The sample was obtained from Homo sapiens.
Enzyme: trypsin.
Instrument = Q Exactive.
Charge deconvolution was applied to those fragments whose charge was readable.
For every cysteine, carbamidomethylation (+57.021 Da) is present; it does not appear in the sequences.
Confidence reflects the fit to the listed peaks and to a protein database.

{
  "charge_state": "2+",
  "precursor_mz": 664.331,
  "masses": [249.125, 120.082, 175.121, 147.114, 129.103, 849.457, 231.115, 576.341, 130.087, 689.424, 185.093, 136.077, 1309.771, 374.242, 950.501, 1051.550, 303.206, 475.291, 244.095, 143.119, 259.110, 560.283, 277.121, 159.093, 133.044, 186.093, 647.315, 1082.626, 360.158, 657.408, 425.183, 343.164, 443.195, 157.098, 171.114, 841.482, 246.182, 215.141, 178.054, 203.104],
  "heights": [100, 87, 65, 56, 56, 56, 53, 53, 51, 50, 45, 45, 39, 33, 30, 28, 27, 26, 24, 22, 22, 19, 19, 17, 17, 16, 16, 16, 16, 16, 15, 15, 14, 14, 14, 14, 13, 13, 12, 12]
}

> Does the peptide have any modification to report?
No modification to report.

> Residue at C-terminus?
It is lysine (K).

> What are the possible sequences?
{"EFTTCLTTAGVK": "99%"}

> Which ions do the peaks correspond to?
imm. F 120.08; y1-H2O 129.10; y1-NH3 130.09; imm. C(cam) 133.04; y1 147.11; int. GV 157.10; int. TT-H2O 185.09; int. TT 203.10; int. LT 215.14; y2 246.18; a2 249.13; b2-H2O 259.11; b2 277.12; y3 303.21; b3-H2O 360.16; y4 374.24; y5 475.29; y6 576.34; y7 689.42; y8 849.46; y9 950.50; y10 1051.55

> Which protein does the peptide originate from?
Protein FAM114A2 (FAM114A2, Q9NRY5), residues 434 to 445.

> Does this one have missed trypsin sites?
None.

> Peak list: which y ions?
y1, y2, y3, y4, y5, y6, y7, y8, y9 and y10.